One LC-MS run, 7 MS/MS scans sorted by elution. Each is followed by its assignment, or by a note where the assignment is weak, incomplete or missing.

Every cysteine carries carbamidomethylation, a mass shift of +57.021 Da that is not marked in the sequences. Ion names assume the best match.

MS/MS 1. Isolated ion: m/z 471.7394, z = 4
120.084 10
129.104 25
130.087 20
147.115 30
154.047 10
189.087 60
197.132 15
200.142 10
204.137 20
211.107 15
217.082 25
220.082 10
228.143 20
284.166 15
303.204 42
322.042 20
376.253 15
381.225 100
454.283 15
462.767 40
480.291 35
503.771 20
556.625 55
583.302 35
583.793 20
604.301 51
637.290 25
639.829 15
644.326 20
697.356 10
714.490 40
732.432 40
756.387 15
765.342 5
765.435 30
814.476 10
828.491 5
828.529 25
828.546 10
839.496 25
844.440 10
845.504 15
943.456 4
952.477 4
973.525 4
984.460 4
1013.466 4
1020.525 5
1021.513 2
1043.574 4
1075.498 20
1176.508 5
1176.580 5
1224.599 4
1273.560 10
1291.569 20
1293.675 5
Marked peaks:
* 147.115 = y(1)
* 284.166 = y(2)
* 381.225 = y(3)
* 480.291 = y(4)
* 765.435 = y(7)
* 1224.599 = y(12)
* 556.625 = y(16)+++
* 217.082 = b(2)
* 1291.569 = b(13)
* 130.087 = y(1)-NH3
* 503.771 = y(10)-H2O++
* 604.301 = y(12)-NH3++
* 1273.560 = b(13)-H2O
* 637.290 = b(13)-H2O++
* 189.087 = a(2)
Peptide call: SESEVKAEGTTGDLVPHK [0.90]

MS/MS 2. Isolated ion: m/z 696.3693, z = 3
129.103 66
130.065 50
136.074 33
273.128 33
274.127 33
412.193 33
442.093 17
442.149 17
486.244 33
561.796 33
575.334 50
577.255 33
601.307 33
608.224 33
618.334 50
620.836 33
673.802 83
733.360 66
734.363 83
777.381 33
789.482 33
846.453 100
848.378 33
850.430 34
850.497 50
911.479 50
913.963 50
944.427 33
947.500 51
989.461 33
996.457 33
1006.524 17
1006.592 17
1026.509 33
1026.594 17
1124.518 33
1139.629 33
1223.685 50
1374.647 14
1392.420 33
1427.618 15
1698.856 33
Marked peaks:
* 996.457 = y(9)
* 1124.518 = y(10)
* 1374.647 = y(12)
* 1698.856 = y(15)
* 850.497 = b(7)
* 913.963 = b(16)++
* 129.103 = y(1)-H2O
Peptide call: FLKPLNHLQTAAETFDNK [0.90]

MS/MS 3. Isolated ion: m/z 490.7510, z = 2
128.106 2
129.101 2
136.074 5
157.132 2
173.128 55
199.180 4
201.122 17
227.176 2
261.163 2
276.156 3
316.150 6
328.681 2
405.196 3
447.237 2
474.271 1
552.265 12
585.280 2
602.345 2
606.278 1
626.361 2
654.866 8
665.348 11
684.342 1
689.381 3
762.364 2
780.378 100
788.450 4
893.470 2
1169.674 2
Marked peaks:
* 276.156 = y(2)
* 405.196 = y(3)
* 552.265 = y(4)
* 665.348 = y(5)
* 780.378 = y(6)
* 893.470 = y(7)
* 447.237 = y(7)++
* 201.122 = b(2)
* 316.150 = b(3)
* 129.101 = y(1)-H2O
* 762.364 = y(6)-H2O
* 173.128 = a(2)
Peptide call: SIDLFEEK [0.99]
Probably mixed in: YGLNHVVSLVENK, charge 3, m/z 491.27; its peaks: b(5) 585.280, b(6) 684.342, y(6) 689.381, y(7) 788.450

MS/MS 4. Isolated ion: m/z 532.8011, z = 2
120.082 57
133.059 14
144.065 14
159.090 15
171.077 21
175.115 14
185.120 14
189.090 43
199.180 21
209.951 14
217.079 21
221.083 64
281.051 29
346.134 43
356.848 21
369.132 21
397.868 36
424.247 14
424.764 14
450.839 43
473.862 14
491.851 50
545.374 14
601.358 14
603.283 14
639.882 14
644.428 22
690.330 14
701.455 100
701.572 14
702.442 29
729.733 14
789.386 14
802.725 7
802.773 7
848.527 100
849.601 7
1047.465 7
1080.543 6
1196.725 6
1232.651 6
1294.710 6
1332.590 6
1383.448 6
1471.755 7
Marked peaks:
* 545.374 = y(5)
* 644.428 = y(6)
* 701.455 = y(7)
* 848.527 = y(8)
* 424.764 = y(8)++
* 217.079 = b(2)
* 346.134 = b(3)-H2O
* 603.283 = b(6)-H2O
* 189.090 = a(2)
* 120.082 = imm(F)
Peptide call: DTFGVTIIAK [0.90]

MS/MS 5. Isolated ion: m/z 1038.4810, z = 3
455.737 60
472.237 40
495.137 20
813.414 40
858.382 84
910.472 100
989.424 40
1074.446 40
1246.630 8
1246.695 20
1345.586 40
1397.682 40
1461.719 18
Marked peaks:
* 813.414 = y(8)
* 910.472 = y(9)
* 455.737 = y(9)++
* 858.382 = b(7)
* 1074.446 = b(9)
* 1345.586 = b(12)
Peptide call: HSNEYQVSELGTASDDIDLEPPANADGIR [0.60]; alternatively another sequence or form [0.40]

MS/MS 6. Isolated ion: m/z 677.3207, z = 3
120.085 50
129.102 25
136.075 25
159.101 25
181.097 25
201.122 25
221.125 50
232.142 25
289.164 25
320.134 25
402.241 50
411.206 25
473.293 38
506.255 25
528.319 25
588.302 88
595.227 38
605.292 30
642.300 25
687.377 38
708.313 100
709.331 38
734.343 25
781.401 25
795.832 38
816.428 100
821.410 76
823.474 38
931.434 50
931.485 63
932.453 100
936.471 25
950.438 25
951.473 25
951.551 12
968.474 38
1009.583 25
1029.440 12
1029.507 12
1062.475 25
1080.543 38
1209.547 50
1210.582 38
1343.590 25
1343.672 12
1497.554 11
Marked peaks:
* 232.142 = y(2)
* 289.164 = y(3)
* 402.241 = y(4)
* 473.293 = y(5)
* 588.302 = y(6)
* 687.377 = y(7)
* 816.428 = y(8)
* 931.434 = y(9)
* 1062.475 = y(10)
* 1209.547 = y(11)
* 605.292 = y(11)++
* 595.227 = b(5)
* 708.313 = b(6)
* 821.410 = b(7)
* 411.206 = b(7)++
* 968.474 = b(8)
* 1343.590 = b(11)
* 320.134 = b(3)-H2O
* 950.438 = b(8)-H2O
Peptide call: EHAPCIIFMDEVDAIGGR [0.98]

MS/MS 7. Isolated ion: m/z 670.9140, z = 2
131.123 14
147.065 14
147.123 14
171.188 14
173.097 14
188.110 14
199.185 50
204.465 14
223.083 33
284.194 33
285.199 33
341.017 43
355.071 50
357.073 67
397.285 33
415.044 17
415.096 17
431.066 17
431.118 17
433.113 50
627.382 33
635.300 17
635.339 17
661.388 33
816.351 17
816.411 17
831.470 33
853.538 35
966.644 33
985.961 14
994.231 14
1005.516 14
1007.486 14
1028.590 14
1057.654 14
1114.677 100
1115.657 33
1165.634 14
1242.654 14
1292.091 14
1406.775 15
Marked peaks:
* 831.470 = y(7)
* 284.194 = b(3)
* 397.285 = b(4)
* 853.538 = b(8)
Peptide call: ILGLLETLIPMK [0.90]

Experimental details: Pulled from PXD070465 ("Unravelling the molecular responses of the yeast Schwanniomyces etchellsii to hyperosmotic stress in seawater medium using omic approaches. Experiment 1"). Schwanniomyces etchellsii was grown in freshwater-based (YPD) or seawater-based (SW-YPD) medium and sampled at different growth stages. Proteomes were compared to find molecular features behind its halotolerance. The sample: organism: Schwanniomyces etchellsii; strain: CECT 11406; material: yeast cells. enzyme=trypsin. MS instrument: TripleTOF 6600+.